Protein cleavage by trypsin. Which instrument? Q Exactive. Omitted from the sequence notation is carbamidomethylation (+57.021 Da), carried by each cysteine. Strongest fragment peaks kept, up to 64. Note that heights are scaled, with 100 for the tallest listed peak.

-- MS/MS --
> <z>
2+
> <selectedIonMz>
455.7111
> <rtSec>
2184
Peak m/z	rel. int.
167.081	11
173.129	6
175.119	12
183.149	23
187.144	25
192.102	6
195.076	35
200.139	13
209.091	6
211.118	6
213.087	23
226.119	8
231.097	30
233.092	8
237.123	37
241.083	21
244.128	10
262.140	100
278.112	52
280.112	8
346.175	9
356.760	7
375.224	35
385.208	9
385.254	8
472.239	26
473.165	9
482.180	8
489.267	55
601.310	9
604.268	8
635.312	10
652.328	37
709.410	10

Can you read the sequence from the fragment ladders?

Precursor: m/z 455.7111; charge: 2+; neutral mass: 909.408 Da.

From the C-terminus, the y series, with water plus one proton (19.018) as its origin:
y2 262.140: +243.122 = a gap that may be D + K, or R + S (this step gives no order)
y3 375.224: +113.084 = L/I
y4 489.267: +114.043 = N
y5 652.328: +163.061 = Y
Remaining mass between the last y ion and MH+: 258.09 = a gap consistent with E + E

Partial sequence: [258.09 Da]YNL[243.122 Da]. L stands for leucine or isoleucine, which have the same mass.

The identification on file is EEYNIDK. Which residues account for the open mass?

Gap 258.09 -> EE (258.085)
Gap 243.122 -> DK (243.122)
Peptide mass: 909.408 Da (calculated).

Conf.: confident
Peaks accounted for: 262.140 -> y2 | 489.267 -> y4 | 278.112 -> internal-YN | 652.328 -> y5 | 375.224 -> y3 | 231.097 -> a2 | 472.239 -> y4-17 | 241.083 -> b2-18 | 635.312 -> y5-17 | 244.128 -> y2-18